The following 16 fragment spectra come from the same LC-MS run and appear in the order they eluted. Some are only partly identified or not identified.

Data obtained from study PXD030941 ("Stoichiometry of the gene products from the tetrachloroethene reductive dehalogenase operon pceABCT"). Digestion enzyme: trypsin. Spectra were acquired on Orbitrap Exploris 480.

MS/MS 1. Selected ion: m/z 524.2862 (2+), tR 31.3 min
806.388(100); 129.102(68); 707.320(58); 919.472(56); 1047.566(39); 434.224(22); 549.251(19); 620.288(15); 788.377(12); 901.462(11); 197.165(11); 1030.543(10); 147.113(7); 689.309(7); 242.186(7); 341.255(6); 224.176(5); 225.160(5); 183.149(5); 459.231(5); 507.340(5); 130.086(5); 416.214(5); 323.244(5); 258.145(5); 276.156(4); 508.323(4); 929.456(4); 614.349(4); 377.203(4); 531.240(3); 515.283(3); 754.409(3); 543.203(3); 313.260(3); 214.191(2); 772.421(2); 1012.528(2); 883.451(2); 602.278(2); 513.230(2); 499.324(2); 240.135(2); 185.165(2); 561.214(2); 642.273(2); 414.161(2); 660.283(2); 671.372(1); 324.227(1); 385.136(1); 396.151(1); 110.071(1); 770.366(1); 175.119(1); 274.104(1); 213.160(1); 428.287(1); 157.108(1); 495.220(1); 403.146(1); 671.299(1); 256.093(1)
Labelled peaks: [(129.10, "y1-H2O"), (130.09, "y1-NH3"), (147.11, "y1"), (185.17, "int LV-CO"), (213.16, "int LV"), (214.19, "a2"), (224.18, "b2-H2O"), (225.16, "b2-NH3"), (242.19, "b2"), (256.09, "int SAD-H2O"), (258.15, "y2-H2O"), (274.10, "int SAD"), (276.16, "y2"), (313.26, "a3"), (323.24, "b3-H2O"), (324.23, "b3-NH3"), (341.26, "b3"), (377.20, "y3"), (403.15, "int DGTE"), (416.21, "y4-H2O"), (428.29, "b4"), (434.22, "y4"), (499.32, "b5"), (515.28, "parent-H2O^2"), (531.24, "y5-H2O"), (549.25, "y5"), (602.28, "y6-H2O"), (614.35, "b6"), (620.29, "y6"), (671.37, "b7"), (689.31, "y7-H2O"), (707.32, "y7"), (754.41, "b8-H2O"), (772.42, "b8"), (788.38, "y8-H2O"), (806.39, "y8"), (883.45, "b9-H2O"), (901.46, "b9"), (919.47, "y9"), (1047.57, "parent")]
Peptide call: KLVSADGTEK
Estimated confidence: 0.99
Modified residues: none

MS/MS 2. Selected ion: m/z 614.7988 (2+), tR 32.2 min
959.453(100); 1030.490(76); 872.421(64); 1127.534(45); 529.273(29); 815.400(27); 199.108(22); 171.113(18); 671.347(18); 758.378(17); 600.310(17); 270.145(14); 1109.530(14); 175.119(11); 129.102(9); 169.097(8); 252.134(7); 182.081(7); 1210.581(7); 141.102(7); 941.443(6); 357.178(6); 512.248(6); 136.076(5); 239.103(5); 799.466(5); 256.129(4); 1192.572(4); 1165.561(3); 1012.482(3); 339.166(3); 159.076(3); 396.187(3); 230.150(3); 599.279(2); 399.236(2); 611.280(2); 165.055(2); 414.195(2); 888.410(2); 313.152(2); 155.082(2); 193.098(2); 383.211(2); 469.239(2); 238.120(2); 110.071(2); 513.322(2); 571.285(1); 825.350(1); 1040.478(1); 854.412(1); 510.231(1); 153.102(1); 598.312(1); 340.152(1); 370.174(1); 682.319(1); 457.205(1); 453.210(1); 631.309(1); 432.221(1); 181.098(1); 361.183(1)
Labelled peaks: [(141.10, "int PA-CO"), (159.08, "int AS"), (169.10, "int PA"), (171.11, "a2"), (175.12, "y1"), (181.10, "b2-H2O"), (199.11, "b2"), (238.12, "int PAS-H2O"), (252.13, "b3-H2O"), (256.13, "int PAS"), (270.15, "b3"), (313.15, "int PASG"), (339.17, "b4-H2O"), (357.18, "b4"), (361.18, "y3"), (370.17, "int PASGG"), (396.19, "b5-H2O"), (414.20, "b5"), (432.22, "y4"), (453.21, "b6-H2O"), (457.21, "int PASGGS"), (512.25, "y5-NH3"), (529.27, "y5"), (600.31, "y6"), (611.28, "b8-H2O"), (671.35, "y7"), (682.32, "b9-H2O"), (758.38, "y8"), (815.40, "y9"), (854.41, "y10-H2O"), (872.42, "y10"), (941.44, "y11-H2O"), (959.45, "y11"), (1012.48, "y12-H2O"), (1030.49, "y12"), (1109.53, "y13-H2O"), (1127.53, "y13")]
Peptide call: TPASGGSAAPAADR
Estimated confidence: 0.99
Modified residues: none

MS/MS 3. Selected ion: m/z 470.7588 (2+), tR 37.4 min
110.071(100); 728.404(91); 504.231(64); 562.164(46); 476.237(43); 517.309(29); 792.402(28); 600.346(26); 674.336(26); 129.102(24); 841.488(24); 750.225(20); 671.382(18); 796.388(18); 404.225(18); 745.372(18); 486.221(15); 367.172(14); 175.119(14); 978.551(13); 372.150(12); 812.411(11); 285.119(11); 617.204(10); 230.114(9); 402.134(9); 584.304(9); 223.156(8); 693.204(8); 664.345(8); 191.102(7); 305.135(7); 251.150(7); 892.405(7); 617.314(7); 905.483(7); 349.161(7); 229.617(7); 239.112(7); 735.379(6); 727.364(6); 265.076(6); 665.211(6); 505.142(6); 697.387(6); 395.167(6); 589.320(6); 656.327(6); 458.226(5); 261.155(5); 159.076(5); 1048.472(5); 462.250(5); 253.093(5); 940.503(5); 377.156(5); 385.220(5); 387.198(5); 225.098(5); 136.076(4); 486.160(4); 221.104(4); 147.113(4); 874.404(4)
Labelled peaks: [(110.07, "imm(H)"), (285.12, "y2"), (372.15, "y3"), (584.30, "y5"), (697.39, "y6"), (812.41, "y7"), (940.50, "parent")]
Peptide call: KDIIVSHE
Estimated confidence: 0.80

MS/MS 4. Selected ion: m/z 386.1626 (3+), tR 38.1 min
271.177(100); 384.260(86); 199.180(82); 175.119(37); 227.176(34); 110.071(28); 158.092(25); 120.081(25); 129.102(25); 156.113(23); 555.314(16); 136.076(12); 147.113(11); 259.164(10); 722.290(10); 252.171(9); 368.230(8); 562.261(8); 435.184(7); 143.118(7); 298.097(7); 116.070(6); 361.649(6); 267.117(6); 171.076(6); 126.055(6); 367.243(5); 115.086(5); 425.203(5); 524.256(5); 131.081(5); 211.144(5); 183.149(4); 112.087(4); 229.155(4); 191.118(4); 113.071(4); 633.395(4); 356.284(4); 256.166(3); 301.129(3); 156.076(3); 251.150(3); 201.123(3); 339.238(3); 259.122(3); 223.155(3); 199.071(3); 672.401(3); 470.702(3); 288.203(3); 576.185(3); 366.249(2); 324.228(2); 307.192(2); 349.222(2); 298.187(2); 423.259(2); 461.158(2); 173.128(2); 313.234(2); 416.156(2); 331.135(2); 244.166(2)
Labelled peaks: [(110.07, "imm(H)"), (120.08, "imm(F)"), (129.10, "y1-H2O"), (136.08, "imm(Y)"), (147.11, "y1"), (199.07, "b2-H2O"), (361.65, "y5^2"), (425.20, "y3"), (435.18, "b4"), (470.70, "y7^2"), (562.26, "y4"), (722.29, "y5")]
Peptide call: ESAFC[Carbamidomethyl]HYDK
Estimated confidence: 0.75

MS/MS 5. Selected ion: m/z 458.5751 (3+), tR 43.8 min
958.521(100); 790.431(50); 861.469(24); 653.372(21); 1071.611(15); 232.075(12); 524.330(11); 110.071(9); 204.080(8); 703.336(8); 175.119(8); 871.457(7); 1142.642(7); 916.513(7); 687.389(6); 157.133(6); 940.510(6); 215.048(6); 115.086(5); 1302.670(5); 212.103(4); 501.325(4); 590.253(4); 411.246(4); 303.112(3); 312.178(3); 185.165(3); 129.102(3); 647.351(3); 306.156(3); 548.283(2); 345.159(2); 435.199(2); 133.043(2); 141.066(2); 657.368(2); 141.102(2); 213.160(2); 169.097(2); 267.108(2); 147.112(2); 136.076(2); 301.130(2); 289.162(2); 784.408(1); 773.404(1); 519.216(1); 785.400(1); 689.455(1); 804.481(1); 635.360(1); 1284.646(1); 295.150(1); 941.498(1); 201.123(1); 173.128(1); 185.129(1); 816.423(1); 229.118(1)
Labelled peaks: [(110.07, "imm(H)"), (133.04, "imm(C(cam))"), (141.10, "int PA-CO"), (157.13, "int AL-CO"), (169.10, "int PA"), (175.12, "y1"), (185.13, "int AL"), (185.17, "int LV-CO"), (204.08, "a2"), (213.16, "int LV"), (232.08, "b2"), (267.11, "int HE"), (295.15, "y2-NH3"), (303.11, "b3"), (306.16, "int PAH"), (312.18, "y2"), (345.16, "int C[Carbamidomethyl]AL"), (411.25, "y3"), (435.20, "int PAHE"), (524.33, "y4"), (548.28, "int PAHEL"), (635.36, "y5-H2O"), (647.35, "int PAHELV"), (653.37, "y5"), (703.34, "b7-H2O"), (773.40, "y6-NH3"), (790.43, "y6"), (861.47, "y7"), (940.51, "y8-H2O"), (941.50, "y8-NH3"), (958.52, "y8"), (1071.61, "y9"), (1142.64, "y10"), (1302.67, "y11")]
Peptide call: AC[Carbamidomethyl]ALPAHELVHR
Estimated confidence: 0.99
Modified residues: carbamidomethylation on C2

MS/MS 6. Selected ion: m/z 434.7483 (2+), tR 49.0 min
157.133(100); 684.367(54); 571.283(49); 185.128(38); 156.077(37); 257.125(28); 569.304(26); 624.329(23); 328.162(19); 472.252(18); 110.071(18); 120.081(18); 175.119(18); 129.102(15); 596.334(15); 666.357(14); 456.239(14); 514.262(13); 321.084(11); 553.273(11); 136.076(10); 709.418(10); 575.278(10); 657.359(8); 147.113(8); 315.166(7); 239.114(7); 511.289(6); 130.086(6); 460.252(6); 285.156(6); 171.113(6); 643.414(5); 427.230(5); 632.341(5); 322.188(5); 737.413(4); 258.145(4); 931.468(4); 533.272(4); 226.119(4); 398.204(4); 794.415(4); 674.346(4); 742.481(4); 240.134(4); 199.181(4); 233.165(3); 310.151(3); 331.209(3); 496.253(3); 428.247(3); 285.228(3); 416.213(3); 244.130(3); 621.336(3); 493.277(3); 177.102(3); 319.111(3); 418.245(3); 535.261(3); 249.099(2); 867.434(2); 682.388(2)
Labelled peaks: [(110.07, "imm(H)"), (156.08, "y1"), (157.13, "a2"), (171.11, "int LG"), (185.13, "b2"), (226.12, "int GSV-H2O"), (239.11, "y2-H2O"), (240.13, "int LGS-H2O"), (244.13, "int GSV"), (257.13, "y2"), (258.15, "int LGS"), (310.15, "y3-H2O"), (315.17, "int GSVA"), (328.16, "y3"), (427.23, "y4"), (496.25, "y5-H2O"), (514.26, "y5"), (553.27, "y6-H2O"), (571.28, "y6"), (666.36, "y7-H2O"), (684.37, "y7")]
Peptide call: AILGSVATH
Estimated confidence: 0.99
Modified residues: none

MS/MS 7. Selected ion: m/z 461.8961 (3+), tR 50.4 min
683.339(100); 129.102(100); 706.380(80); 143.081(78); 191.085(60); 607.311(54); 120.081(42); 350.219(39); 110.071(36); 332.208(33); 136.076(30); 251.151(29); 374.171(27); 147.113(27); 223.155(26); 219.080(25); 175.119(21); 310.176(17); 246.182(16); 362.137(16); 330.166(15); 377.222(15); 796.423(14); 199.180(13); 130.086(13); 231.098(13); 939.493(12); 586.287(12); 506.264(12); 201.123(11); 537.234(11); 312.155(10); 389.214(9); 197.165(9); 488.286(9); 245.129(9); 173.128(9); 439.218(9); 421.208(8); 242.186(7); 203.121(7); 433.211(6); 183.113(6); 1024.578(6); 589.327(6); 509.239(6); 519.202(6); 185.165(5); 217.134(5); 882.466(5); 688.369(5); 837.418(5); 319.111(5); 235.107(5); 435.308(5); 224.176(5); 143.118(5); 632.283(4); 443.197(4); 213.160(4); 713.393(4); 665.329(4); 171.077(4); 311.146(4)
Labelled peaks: [(110.07, "imm(H)"), (136.08, "imm(Y)"), (175.12, "y1"), (389.21, "y3"), (488.29, "y4"), (519.20, "b4"), (589.33, "y5"), (632.28, "b5")]
Peptide call: M[Oxidation]YHAIYTVVDR
Estimated confidence: 0.70

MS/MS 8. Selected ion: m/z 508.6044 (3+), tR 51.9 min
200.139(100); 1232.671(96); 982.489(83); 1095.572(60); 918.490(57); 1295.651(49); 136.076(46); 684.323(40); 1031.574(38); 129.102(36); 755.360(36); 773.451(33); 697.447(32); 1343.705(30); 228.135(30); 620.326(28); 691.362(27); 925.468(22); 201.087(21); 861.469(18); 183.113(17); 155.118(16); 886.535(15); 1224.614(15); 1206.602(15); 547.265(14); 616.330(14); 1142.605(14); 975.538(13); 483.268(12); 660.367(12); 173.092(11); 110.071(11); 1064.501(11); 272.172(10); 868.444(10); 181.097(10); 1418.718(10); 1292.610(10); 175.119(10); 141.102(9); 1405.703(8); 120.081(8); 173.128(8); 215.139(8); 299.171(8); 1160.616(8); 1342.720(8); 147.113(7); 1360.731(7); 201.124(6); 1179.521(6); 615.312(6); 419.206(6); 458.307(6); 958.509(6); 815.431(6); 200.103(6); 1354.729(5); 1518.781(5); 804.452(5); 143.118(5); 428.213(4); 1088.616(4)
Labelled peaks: [(110.07, "imm(H)"), (173.09, "int AE-CO"), (175.12, "y1"), (200.14, "a2"), (201.09, "int AE"), (228.14, "b2"), (272.17, "y2"), (299.17, "b3"), (419.21, "y3"), (428.21, "b4"), (483.27, "y4-CH4SO"), (547.27, "y4"), (620.33, "y5-CH4SO"), (684.32, "y5"), (691.36, "y6-CH4SO"), (755.36, "y6"), (804.45, "y7-CH4SO"), (861.47, "y8-CH4SO"), (868.44, "y7"), (918.49, "y9-CH4SO"), (925.47, "y8"), (958.51, "b10-H2O"), (982.49, "y9"), (1031.57, "y10-CH4SO"), (1095.57, "y10"), (1160.62, "y11-CH4SO"), (1206.60, "y11-H2O"), (1224.61, "y11"), (1295.65, "y12")]
Peptide call: NIAELGGLAHQM[Oxidation]PR at M+1
Estimated confidence: 0.90
Modified residues: oxidation on M12

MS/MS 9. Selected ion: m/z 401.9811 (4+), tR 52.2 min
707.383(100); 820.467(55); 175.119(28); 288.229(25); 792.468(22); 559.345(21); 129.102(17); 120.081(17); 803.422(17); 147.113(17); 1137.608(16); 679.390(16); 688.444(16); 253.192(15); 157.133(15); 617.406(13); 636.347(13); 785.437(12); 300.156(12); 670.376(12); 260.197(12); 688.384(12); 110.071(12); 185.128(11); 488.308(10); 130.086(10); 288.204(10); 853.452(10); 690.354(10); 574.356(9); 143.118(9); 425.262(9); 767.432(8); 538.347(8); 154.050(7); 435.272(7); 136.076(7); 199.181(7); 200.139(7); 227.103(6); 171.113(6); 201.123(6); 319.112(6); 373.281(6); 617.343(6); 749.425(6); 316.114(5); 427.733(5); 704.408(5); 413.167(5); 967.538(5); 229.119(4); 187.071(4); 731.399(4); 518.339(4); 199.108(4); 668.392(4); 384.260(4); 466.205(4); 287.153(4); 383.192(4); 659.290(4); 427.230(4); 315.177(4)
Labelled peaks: [(110.07, "imm(H)"), (129.10, "y1-H2O"), (130.09, "y1-NH3"), (147.11, "y1"), (157.13, "int AL-CO"), (185.13, "int AL"), (187.07, "int AD"), (199.11, "int PE-CO"), (201.12, "int DL-CO"), (227.10, "int PE"), (229.12, "int DL"), (260.20, "y2"), (300.16, "int ADL"), (316.11, "int EAD"), (373.28, "y3"), (413.17, "int PEAD"), (488.31, "y4"), (559.35, "y5"), (636.35, "b6"), (670.38, "y6-H2O"), (679.39, "a7"), (688.38, "y6"), (690.35, "b7-NH3"), (707.38, "b7"), (767.43, "y7-H2O"), (785.44, "y7"), (792.47, "a8"), (820.47, "b8")]
Peptide call: KLHEAGALPEADLIK
Estimated confidence: 0.99
Modified residues: none

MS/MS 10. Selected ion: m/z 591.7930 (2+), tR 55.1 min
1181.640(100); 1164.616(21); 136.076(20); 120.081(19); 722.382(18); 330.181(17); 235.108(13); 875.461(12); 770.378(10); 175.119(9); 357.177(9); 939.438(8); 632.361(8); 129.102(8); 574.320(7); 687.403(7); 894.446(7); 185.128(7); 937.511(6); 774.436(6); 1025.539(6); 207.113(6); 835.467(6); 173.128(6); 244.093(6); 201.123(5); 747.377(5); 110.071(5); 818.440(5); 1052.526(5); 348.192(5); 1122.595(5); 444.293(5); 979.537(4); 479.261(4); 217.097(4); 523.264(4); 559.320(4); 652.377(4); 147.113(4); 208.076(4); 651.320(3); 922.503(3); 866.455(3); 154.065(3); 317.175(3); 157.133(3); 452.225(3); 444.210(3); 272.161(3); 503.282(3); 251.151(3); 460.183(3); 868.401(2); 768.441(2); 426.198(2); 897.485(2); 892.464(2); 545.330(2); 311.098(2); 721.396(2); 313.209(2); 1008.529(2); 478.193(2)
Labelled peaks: [(129.10, "y1-H2O"), (136.08, "imm(Y)"), (147.11, "y1"), (545.33, "y5"), (632.36, "y6"), (818.44, "y7"), (875.46, "y8")]
Peptide call: GSYGWSGEVIK
Estimated confidence: 0.90
Modified residues: none

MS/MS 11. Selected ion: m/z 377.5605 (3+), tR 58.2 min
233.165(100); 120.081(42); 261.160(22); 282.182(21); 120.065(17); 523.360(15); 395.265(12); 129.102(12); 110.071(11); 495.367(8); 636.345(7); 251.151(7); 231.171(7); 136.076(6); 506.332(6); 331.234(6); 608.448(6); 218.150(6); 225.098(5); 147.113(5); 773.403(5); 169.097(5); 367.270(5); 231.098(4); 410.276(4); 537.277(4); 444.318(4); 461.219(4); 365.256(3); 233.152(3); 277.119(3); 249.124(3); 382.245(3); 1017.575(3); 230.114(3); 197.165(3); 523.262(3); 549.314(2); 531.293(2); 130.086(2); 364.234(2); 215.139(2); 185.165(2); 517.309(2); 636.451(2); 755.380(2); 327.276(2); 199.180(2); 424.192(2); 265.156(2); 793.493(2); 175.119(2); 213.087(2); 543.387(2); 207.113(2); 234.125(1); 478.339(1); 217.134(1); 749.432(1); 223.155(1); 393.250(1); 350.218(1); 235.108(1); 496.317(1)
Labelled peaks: [(110.07, "imm(H)"), (364.23, "y3-H2O"), (382.25, "y3"), (537.28, "b6"), (636.35, "b7"), (749.43, "b8"), (793.49, "y8"), (1017.58, "y10")]
Peptide call: LSHAGAVIHLL
Estimated confidence: 0.60

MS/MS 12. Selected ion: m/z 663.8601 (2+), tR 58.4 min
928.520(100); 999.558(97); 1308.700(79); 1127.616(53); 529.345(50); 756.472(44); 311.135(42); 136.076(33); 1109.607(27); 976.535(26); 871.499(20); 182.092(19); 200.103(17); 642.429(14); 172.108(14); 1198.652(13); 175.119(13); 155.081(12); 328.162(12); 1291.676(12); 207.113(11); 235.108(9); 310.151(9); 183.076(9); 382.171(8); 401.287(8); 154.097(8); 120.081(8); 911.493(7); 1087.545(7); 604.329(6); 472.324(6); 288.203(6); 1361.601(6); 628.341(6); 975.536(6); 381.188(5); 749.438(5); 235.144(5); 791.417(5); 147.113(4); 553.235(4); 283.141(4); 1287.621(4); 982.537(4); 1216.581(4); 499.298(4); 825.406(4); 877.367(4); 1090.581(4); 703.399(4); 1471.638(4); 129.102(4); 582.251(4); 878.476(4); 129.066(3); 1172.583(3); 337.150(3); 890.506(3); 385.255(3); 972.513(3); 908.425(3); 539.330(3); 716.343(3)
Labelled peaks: [(129.07, "int AG"), (172.11, "a2"), (175.12, "y1"), (182.09, "b2-H2O"), (183.08, "b2-NH3"), (200.10, "b2"), (288.20, "y2"), (310.15, "b3-H2O"), (311.14, "b3-NH3"), (328.16, "b3"), (381.19, "b4-H2O"), (382.17, "b4-NH3"), (401.29, "y3"), (472.32, "y4"), (529.35, "y5"), (553.24, "b6-H2O"), (642.43, "y6"), (756.47, "y7"), (871.50, "y8"), (908.43, "b10-H2O"), (911.49, "y9-NH3"), (928.52, "y9"), (982.54, "y10-NH3"), (999.56, "y10"), (1109.61, "y11-H2O"), (1127.62, "y11"), (1198.65, "y12")]
Peptide call: QAQAGDNIGALLR
Estimated confidence: 0.99
Modified residues: none

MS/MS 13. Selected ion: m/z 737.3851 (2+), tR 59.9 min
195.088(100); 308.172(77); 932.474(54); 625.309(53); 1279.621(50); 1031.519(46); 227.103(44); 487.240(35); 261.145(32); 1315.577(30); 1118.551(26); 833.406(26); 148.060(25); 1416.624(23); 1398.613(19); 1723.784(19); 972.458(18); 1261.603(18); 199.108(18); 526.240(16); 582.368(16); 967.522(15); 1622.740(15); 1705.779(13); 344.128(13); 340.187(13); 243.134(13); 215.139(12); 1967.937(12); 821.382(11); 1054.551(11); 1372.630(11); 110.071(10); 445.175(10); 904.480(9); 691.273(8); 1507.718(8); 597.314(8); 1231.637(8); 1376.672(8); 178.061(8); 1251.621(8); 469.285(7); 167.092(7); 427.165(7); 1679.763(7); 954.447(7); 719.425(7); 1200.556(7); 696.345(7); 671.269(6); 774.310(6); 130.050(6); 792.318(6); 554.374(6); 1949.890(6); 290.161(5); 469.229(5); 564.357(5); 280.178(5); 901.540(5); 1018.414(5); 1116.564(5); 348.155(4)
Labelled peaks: [(215.14, "a2"), (243.13, "b2"), (821.38, "y7"), (967.52, "y9-CH4SO"), (1031.52, "y9"), (1054.55, "y10-CH4SO"), (1118.55, "y10"), (1231.64, "y11")]
Peptide call: EIISPIAM[Oxidation]EEGLR
Estimated confidence: 0.65

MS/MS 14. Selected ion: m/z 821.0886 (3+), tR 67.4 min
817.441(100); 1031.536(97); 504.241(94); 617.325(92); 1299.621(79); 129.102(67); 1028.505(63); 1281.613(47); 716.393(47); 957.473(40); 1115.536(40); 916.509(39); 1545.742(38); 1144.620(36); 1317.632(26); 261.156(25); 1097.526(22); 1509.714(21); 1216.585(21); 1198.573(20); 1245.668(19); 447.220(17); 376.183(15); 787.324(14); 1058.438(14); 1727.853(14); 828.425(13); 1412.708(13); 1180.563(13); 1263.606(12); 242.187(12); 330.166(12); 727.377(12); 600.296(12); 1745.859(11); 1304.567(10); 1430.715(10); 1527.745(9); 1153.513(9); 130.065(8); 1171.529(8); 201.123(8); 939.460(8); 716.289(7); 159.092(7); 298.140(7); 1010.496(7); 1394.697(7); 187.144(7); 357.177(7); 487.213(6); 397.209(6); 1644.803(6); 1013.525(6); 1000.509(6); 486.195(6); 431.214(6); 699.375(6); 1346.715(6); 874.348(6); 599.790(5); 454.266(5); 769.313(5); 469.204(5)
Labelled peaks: [(129.10, "y1-H2O"), (159.09, "imm(W)"), (201.12, "int VT"), (242.19, "b2"), (261.16, "y2"), (330.17, "int TLD"), (357.18, "int LGAD"), (376.18, "y3"), (431.21, "int TTLD"), (447.22, "y4"), (454.27, "b4"), (486.20, "int PDSW"), (487.21, "y5-NH3"), (504.24, "y5"), (599.79, "b11-H2O^2"), (600.30, "y6-NH3"), (617.33, "y6"), (716.29, "int PDSWTE"), (716.39, "y7"), (727.38, "b6"), (817.44, "y8"), (828.43, "b7"), (916.51, "y9"), (939.46, "b8-H2O"), (957.47, "b8"), (1000.51, "a9"), (1010.50, "b9-H2O"), (1013.53, "y10-H2O"), (1028.51, "b9"), (1031.54, "y10"), (1097.53, "b10-H2O"), (1115.54, "b10"), (1144.62, "y11"), (1198.57, "b11-H2O"), (1216.59, "b11"), (1245.67, "y12"), (1299.62, "b12-H2O"), (1317.63, "b12"), (1346.72, "y13"), (1412.71, "b13-H2O"), (1430.72, "b13"), (1527.75, "b14-H2O"), (1545.74, "b14"), (1644.80, "b15"), (1727.85, "b16-H2O"), (1745.86, "b16")]
Peptide call: KLPDSWTEASTTLDVTVLGADNK
Estimated confidence: 0.99
Modified residues: none

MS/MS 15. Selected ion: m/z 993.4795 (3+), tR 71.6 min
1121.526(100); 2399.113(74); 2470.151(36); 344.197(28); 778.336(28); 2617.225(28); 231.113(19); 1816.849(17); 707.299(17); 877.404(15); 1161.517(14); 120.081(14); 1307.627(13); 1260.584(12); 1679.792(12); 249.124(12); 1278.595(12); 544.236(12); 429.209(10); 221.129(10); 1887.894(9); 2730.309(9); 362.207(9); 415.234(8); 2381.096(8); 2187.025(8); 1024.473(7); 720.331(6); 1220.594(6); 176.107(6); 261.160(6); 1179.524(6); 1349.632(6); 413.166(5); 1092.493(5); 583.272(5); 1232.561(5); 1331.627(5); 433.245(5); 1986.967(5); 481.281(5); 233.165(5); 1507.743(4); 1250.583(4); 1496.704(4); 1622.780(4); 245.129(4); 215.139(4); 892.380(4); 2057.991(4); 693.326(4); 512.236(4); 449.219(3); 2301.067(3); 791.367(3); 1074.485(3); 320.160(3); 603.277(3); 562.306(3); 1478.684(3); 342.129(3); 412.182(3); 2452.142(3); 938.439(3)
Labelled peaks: [(120.08, "imm(F)"), (215.14, "int TL"), (221.13, "a2"), (231.11, "b2-H2O"), (233.17, "int LF-CO"), (245.13, "int PF"), (249.12, "b2"), (261.16, "int LF"), (342.13, "int PDE"), (344.20, "b3-H2O"), (362.21, "b3"), (412.18, "y4-NH3"), (413.17, "int APDE"), (415.23, "int PFVA"), (429.21, "y4"), (433.25, "int TLFA"), (512.24, "int PDEAV"), (544.24, "y5"), (562.31, "b5-H2O"), (583.27, "int PDEAVA"), (693.33, "int PFVAYD"), (707.30, "y6"), (778.34, "y7"), (877.40, "y8"), (1024.47, "y9"), (1121.53, "y10"), (1220.59, "y11"), (1307.63, "y12"), (1507.74, "y14"), (1622.78, "y15"), (1679.79, "y16"), (1816.85, "y17"), (1887.89, "y18"), (1986.97, "y19"), (2057.99, "y20"), (2187.03, "y21"), (2381.10, "y23-H2O"), (2399.11, "y23"), (2452.14, "y24-H2O"), (2470.15, "y24"), (2617.23, "y25"), (2730.31, "y26")]
Peptide call: FTLFAPDEAVAHGDTVSVPFVAYDQN[Ammonia-loss]GK
Estimated confidence: 0.65
Alternatives: FTLFAPDEAVAHGDTVSVPFVAYDQ[Ammonia-loss]NGK (0.10)

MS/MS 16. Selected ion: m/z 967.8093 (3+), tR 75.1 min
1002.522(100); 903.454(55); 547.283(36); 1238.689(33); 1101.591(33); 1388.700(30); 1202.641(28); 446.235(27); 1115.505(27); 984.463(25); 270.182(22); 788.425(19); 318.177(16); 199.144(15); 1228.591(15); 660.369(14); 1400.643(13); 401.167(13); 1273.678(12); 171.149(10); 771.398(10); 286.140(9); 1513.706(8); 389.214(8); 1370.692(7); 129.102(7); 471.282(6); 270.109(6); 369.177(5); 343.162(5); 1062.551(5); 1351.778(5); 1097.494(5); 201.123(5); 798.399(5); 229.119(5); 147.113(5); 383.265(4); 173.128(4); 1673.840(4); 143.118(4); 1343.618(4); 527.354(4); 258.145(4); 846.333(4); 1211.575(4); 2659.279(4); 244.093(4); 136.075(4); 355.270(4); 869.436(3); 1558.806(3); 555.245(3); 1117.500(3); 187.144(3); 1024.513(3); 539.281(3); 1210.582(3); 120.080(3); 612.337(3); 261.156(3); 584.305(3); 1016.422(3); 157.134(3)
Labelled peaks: [(129.10, "y1-H2O"), (147.11, "y1"), (171.15, "a2"), (173.13, "int TV-CO"), (199.14, "b2"), (201.12, "int TV"), (229.12, "int ID"), (244.09, "int DQ"), (261.16, "y2"), (270.18, "b3"), (286.14, "int IDG"), (318.18, "y3"), (343.16, "int LNN[Deamidated]"), (355.27, "a4"), (383.27, "b4"), (389.21, "y4"), (401.17, "int DGID"), (446.24, "y5"), (547.28, "y6"), (612.34, "b6"), (660.37, "y7"), (771.40, "y8-NH3"), (788.43, "y8"), (798.40, "b8"), (869.44, "b9"), (903.45, "y9"), (984.46, "b10"), (1002.52, "y10"), (1097.49, "b11-H2O"), (1101.59, "y11"), (1115.51, "b11"), (1202.64, "y12"), (1210.58, "b12-H2O"), (1211.58, "b12-H2O isotope"), (1228.59, "b12"), (1273.68, "y13"), (1343.62, "b13"), (1370.69, "y14-H2O"), (1388.70, "y14"), (1400.64, "b14"), (1558.81, "y16"), (1673.84, "y17")]
Peptide call: VVALNN[Deamidated]GEADMIDGIDATVVDQITGAGNK
Estimated confidence: 0.85
Alternatives: VVALN[Deamidated]NGEADMIDGIDATVVDQITGAGNK (0.10)
Modified residues: deamidation on N6